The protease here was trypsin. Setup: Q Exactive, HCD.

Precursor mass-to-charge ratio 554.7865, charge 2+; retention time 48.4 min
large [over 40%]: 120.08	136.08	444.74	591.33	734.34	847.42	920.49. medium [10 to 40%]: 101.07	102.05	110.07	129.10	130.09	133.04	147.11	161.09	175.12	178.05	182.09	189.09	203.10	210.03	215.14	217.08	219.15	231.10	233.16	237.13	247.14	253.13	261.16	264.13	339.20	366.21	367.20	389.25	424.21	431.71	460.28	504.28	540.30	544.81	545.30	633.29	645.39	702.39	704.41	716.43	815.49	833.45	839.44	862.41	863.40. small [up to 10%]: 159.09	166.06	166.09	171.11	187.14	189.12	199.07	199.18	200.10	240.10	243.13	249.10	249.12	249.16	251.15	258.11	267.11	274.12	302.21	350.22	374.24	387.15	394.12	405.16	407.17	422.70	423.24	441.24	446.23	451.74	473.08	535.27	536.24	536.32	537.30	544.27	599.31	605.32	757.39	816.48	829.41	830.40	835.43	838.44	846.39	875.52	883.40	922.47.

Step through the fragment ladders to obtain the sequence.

The precursor is at m/z 554.7865, its charge is 2+, and its neutral mass is 1107.558 Da.

y ladder as read from the C-terminus, with water plus a proton (19.018) as the base:
y1 175.12: +156.10 = R
y3 389.25: +214.13 = possibly L/I + T (order not shown)
y4 460.28: +71.03 = A
y5 591.33: +131.05 = M
y6 704.41: +113.08 = L/I
y7 833.45: +129.04 = E
y8 920.49: +87.04 = S
What remains between the final y ion and the whole peptide (MH+)? 188.08 = possibly G + M, or S + T (order not shown)

b series, N-terminal residue first, counted from a proton (1.007):
b2 189.09: +188.08 = possibly S + T (order not shown)
b4 405.16: +216.07 = possibly D + T, or E + S (order not shown)

Together the steps give [188.08 Da]SELMA[214.13 Da]R, with each open stretch written as its mass. Any L could be I.

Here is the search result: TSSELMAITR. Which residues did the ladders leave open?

TS weighs 188.080, for the gap of 188.08.
IT weighs 214.132, for the gap of 214.13.
Total: 1107.559 Da calculated, 1107.558 Da from the precursor.

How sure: confident
Ion assignments: 102.05 imm E; 161.09 a2; 175.12 y1; 189.09 b2; 258.11 b3-H2O; 387.15 b4-H2O; 389.25 y3; 405.16 b4; 451.74 y8-H2O(2+); 460.28 y4; 591.33 y5; 704.41 y6; 833.45 y7; 920.49 y8